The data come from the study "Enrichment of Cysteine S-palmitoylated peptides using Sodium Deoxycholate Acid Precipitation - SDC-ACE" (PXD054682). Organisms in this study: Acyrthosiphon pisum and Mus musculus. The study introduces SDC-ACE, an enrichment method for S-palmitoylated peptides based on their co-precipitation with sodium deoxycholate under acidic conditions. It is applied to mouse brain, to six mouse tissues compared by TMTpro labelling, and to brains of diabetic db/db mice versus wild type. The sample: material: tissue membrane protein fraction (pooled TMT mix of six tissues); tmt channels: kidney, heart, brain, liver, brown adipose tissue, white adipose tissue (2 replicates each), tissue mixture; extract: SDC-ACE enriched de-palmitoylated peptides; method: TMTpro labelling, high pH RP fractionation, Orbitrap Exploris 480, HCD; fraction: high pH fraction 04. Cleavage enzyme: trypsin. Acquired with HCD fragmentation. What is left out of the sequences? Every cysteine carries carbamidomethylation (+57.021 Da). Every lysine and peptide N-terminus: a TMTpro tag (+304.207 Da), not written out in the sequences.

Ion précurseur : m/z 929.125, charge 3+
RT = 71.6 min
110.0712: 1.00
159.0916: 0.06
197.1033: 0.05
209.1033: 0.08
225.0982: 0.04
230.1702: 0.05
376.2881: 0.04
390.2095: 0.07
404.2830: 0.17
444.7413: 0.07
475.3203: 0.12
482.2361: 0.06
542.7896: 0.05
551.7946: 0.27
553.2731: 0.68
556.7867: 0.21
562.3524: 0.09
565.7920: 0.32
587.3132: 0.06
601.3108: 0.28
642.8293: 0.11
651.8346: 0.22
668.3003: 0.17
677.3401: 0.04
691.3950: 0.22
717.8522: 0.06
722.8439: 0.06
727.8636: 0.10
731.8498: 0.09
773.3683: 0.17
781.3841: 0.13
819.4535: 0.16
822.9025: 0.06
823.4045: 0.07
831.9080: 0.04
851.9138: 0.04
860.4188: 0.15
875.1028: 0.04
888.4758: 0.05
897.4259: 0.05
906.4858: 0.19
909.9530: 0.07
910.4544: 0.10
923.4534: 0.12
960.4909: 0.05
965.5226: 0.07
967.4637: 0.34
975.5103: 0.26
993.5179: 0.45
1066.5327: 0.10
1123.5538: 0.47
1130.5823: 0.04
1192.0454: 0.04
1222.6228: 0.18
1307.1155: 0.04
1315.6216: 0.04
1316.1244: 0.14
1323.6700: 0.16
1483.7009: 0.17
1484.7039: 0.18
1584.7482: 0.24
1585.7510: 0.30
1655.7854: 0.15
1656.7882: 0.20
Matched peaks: 482.24 y4; 553.27 y5 +A; 668.30 y6 +D; 781.38 y7 +I; 967.46 y8 +W; 1066.53 y9 +V; 1123.55 y10 +G; 1222.62 y11 +V; 1323.67 y12 +T; 1483.70 y13 +C; 1584.75 y14 +T; 1655.79 y15 +A; 404.28 b1 +V; 475.32 b2 +A; 562.35 b3 +S; 691.40 b4 +E; 819.45 b5 +Q; 906.49 b6 +S; 993.52 b7 +S; 1130.58 b8 +H; 565.79 b8^2; 601.31 b9^2 +A; 651.83 b10^2 +T; 731.85 b11^2 +C; 831.91 b13^2 +TV; 860.42 b14^2 +G; 909.95 b15^2 +V; 888.48 b6-18; 975.51 b7-18; 556.79 b8-18^2; 642.83 b10-18^2; 722.84 b11-18^2; 773.37 b12-18^2; 822.90 b13-18^2; 376.29 a1; 965.52 a7; 923.45 precursor-17^3; 197.10 internal-SH-28; 209.10 internal-HA; 225.10 internal-SH; 110.07 imm H; 159.09 imm W; 823.40 b13-18^2 isotope; 910.45 b15^2 isotope; 1484.70 y13 isotope; 1585.75 y14 isotope; 1656.79 y15 isotope
ID: VASEQSSHATCTVGVWIDAGSRY
Reliability: very strong, 99%
Molecular formula: C113[13C]7H186N32[15N]2O40S
Calculated mass: 2784.3462 Da
Share of listed intensity explained: 88%
Protein: Cytochrome b-c1 complex subunit 1, mitochondrial (Uqcrc1, Q9CZ13)
Species: Mus musculus